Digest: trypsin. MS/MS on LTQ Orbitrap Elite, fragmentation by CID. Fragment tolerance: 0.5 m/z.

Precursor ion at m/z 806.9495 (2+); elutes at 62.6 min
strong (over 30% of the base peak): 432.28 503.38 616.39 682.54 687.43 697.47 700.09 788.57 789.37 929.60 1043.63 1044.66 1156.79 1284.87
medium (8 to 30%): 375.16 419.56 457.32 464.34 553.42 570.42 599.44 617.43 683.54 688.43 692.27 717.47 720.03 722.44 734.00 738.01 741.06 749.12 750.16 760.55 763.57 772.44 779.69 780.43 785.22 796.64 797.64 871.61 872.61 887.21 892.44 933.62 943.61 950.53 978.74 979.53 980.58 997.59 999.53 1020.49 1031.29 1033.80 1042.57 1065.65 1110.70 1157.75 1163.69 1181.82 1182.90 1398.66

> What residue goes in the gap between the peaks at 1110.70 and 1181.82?
The interval measures 71.12 and matches alanine (A), residue mass 71.04.

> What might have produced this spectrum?
TLNQLNEIALAGVEK
Confidence: very strong, 99%

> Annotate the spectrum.
375.16: y3; 432.28: y4; 457.32: b4; 503.38: y5; 553.42: b5-NH3; 570.42: b5; 599.44: y6-NH3; 616.39: y6; 617.43: y6+i; 687.43: y7; 688.43: y7+i; 700.09: y13²⁺; 929.60: y9; 980.58: b9-NH3; 997.59: b9; 1043.63: y10; 1044.66: y10+i; 1110.70: b10; 1156.79: y11; 1157.75: y11+i; 1163.69: b11-H2O; 1181.82: b11; 1182.90: b11+i; 1284.87: y12

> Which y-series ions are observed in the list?
y3, y4, y5, y6, y7, y9, y10, y11, y12 and y13.